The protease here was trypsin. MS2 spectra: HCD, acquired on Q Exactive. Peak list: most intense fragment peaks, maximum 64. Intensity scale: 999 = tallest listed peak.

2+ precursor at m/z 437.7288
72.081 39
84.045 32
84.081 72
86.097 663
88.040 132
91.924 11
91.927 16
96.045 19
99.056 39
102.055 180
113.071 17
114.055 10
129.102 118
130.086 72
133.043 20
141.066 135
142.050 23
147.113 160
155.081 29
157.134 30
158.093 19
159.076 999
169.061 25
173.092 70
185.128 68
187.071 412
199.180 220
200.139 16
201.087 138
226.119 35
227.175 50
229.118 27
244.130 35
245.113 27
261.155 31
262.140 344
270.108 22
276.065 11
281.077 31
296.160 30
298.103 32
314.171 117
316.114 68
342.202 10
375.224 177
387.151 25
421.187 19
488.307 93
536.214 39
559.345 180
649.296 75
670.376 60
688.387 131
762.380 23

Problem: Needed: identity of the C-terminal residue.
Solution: Lysine, i.e. K.

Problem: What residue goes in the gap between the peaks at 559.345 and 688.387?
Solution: A gap of 129.042 fits glutamate (E), residue mass 129.043.

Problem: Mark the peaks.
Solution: 147.11 -> y1 +K | 262.14 -> y2 +D | 375.22 -> y3 +I | 488.31 -> y4 +L | 559.35 -> y5 +A | 688.39 -> y6 +E | 187.07 -> b2 +N(deam)A | 316.11 -> b3 +E | 387.15 -> b4 +A | 129.10 -> y1-18 | 130.09 -> y1-17 | 244.13 -> y2-18 | 245.11 -> y2-17 | 670.38 -> y6-18 | 169.06 -> b2-18 | 298.10 -> b3-18 | 88.04 -> a1 | 159.08 -> a2 | 157.13 -> int AL-28 | 173.09 -> int AE-28 | 185.13 -> int AL | 199.18 -> int LI-28 | 201.09 -> int AE | 227.18 -> int LI | 229.12 -> int ID | 296.16 -> int EAL-18 | 314.17 -> int EAL | 342.20 -> int LID | 84.05 -> imm(E-18) | 84.08 -> imm(K-17) | 86.10 -> imm(L/I) | 102.06 -> imm(E)

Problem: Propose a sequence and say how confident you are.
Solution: N(deam)AEALIDK (99%)

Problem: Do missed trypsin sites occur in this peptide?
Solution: None present.

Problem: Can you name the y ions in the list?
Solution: y1, y2, y3, y4, y5 and y6.